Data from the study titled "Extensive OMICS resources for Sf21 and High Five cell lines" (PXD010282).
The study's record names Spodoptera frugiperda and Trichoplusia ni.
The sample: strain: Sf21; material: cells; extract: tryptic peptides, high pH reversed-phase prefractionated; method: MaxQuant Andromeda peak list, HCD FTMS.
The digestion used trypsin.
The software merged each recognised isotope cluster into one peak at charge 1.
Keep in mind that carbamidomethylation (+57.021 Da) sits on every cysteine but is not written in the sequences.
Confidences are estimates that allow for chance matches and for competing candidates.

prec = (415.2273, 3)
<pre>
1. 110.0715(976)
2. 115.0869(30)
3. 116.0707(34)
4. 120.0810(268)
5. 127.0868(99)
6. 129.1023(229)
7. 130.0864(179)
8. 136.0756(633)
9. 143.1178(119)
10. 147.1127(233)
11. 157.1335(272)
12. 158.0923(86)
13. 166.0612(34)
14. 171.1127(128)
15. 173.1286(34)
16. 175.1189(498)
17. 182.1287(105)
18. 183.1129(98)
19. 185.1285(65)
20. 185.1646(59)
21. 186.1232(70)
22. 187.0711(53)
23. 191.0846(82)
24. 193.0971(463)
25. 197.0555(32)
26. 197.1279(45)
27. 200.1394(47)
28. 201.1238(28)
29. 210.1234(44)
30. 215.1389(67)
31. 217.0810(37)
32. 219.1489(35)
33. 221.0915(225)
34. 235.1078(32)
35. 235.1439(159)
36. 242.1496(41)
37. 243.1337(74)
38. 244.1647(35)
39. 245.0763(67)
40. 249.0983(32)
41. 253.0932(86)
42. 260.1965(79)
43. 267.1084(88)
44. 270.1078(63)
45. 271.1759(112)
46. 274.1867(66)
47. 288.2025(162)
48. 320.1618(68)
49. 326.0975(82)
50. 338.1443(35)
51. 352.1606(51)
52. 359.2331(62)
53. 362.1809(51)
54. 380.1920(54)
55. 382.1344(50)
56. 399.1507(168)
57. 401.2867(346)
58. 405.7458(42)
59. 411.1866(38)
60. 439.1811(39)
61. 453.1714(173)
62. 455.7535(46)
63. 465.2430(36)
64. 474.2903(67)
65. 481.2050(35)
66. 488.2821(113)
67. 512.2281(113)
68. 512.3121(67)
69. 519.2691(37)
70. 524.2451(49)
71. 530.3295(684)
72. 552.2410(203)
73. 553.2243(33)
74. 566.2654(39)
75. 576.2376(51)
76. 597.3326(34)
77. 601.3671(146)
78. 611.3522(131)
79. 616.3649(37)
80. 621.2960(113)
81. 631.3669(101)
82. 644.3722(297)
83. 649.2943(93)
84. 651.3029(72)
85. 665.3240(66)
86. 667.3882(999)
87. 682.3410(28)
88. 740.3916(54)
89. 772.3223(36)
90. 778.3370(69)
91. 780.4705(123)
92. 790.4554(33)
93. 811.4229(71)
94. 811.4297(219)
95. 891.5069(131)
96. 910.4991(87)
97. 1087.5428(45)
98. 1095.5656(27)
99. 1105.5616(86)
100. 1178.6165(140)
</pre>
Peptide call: LGYVAEHDVLK [99%]
Elemental formula: C57H90N14O17
Monoisotopic mass: 1242.6608 Da
Precursor mass error: -0.6 ppm
Cleavages seen: 8 of 10
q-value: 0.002
Measured neutral mass: 1242.660 Da
Assignments: immonium H = 110.0715, immonium Y = 136.0756, y1 = 147.1127, y1-H2O = 129.1023, y7 = 811.4297, y1-NH3 = 130.0864, AEHD internal = 453.1714, y5 = 611.3522, b2 = 171.1127, a2 = 143.1178, y8 = 910.4991, y2 = 260.1965, GYV internal = 320.1618, y4 = 474.2903, y6 = 740.3916, HDV internal = 352.1606, EHD internal = 382.1344, y8++ = 455.7535, HDVL internal = 465.2430, AEH internal = 338.1443, EHDV internal = 481.2050